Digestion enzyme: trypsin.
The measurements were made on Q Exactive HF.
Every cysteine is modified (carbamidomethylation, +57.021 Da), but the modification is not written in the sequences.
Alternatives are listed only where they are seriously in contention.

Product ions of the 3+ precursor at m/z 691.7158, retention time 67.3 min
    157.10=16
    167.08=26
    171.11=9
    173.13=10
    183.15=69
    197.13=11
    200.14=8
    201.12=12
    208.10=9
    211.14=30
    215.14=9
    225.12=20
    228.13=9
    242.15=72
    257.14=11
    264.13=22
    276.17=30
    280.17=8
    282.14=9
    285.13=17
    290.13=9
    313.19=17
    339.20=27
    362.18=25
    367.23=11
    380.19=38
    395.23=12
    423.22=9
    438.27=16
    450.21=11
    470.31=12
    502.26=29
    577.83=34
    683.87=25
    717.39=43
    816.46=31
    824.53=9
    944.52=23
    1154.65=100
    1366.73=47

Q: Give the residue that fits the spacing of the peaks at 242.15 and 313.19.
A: Spacing 71.04 -> alanine (A), residue mass 71.04.

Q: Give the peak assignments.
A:
  276.17 y2
  502.26 y4
  717.39 y6
  816.46 y7
  944.52 y8
  1154.65 y10
  577.83 y10²⁺
  1366.73 y12
  683.87 y12²⁺
  242.15 b2
  313.19 b3
  225.12 b2-NH3
  183.15 PI-CO internal
  200.14 QV-CO internal
  211.14 PI internal
  228.13 QV internal
  264.13 PSP-H2O internal
  282.14 PSP internal
  339.20 PLQ internal
  395.23 PSPI internal
  423.22 PIPD internal
  438.27 PLQV internal

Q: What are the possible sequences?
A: LQAPSPIPDPLQVSKPETR - near certain